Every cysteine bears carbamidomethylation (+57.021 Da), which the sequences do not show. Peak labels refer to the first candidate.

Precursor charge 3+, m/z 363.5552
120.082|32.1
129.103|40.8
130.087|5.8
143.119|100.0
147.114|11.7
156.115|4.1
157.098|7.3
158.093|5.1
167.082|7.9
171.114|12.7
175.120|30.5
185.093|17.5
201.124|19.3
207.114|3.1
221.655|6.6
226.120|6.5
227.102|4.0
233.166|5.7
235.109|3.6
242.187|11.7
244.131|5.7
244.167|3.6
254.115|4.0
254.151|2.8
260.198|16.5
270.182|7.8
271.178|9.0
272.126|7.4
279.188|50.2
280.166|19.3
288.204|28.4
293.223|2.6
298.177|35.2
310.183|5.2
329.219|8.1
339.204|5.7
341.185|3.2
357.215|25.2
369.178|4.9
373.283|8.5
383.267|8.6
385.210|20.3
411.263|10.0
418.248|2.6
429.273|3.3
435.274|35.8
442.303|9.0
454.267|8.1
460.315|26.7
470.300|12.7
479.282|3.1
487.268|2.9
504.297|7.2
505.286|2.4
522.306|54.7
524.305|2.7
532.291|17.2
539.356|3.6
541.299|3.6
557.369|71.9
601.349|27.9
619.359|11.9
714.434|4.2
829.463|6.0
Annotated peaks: y1 +R (175.12); y2 +I (288.20); y3 +F (435.27); y4 +S (522.31); y5 +P (619.36); y5++ (310.18); b2 +LK (242.19); b3 +D (357.22); b4 +I (470.30); y1-NH3 (158.09); y2-NH3 (271.18); y3-NH3 (418.25); y4-H2O (504.30); y5-H2O (601.35); y6-H2O (714.43); y7-H2O (829.46); y8-H2O++ (479.28); b3-H2O (339.20); a3 (329.22); a4 (442.30); internal-IPS-H2O (280.17); internal-IPS (298.18); internal-KDIP (454.27); imm. F (120.08)
Best candidate: LKDIPSFIR 0.99
Chemical formula: C51H85N13O13
Mass error: +4.4 ppm
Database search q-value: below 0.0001
Order taken from the database: L1-K2

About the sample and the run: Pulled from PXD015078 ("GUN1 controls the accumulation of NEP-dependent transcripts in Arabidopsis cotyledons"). Species sampled: Arabidopsis thaliana. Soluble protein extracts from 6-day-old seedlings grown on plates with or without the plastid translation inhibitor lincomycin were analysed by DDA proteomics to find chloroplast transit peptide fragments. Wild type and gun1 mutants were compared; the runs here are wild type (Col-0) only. The digesting enzyme was trypsin. Acquisition was done on Q Exactive.